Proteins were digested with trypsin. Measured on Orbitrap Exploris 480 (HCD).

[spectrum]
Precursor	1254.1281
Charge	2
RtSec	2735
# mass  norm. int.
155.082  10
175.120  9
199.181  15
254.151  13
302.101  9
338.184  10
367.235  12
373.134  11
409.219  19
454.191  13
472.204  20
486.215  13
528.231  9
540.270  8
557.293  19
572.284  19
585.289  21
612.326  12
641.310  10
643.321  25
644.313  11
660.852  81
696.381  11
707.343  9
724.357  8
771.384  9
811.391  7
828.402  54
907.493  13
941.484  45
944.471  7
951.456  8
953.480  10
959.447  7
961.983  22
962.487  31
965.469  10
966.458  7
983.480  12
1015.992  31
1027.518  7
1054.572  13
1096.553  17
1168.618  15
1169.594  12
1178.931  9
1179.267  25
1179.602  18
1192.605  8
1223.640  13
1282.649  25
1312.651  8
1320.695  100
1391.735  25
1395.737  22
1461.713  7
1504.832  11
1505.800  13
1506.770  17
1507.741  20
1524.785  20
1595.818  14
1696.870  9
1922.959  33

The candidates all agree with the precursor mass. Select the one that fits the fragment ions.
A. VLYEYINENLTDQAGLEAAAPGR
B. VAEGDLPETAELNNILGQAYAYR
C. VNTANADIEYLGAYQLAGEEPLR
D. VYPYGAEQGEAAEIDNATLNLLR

B. Matching the b and y ions to the spectrum gives 1 for A, 21 for B, 1 for C and 1 for D.

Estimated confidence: secure
Annotation: 828.40 [y7], 941.48 [y8], 1922.96 [y17], 962.49 [y17++ M+1], 1282.65 [y11], 643.32 [y5], 1395.74 [y12], 961.98 [y17++], 585.29 [b6], 1524.79 [y13], 1507.74 [y13-NH3], 472.20 [b5], 557.29 [a6], 572.28 [y4], 409.22 [y3], 1506.77 [y13-H2O], 1168.62 [y10], 1595.82 [y14], 454.19 [b5-H2O], 1054.57 [y9], 983.48 [b10], 373.13 [int AEGD], 965.47 [b10-H2O], 338.18 [y2], 953.48 [y17-NH3++], 302.10 [int EGD], 175.12 [y1], 771.38 [y6], 1696.87 [y15], 528.23 [int PETAE], 811.39 [b8]
Looks chimeric with: LIPGVLNNETSALTDTFQDNLLAPPVYTRPAEYK/3 at m/z 1254.31, with 1027.52 [y8], 1223.64 [y10], 1320.70 [y11], 1391.74 [y12]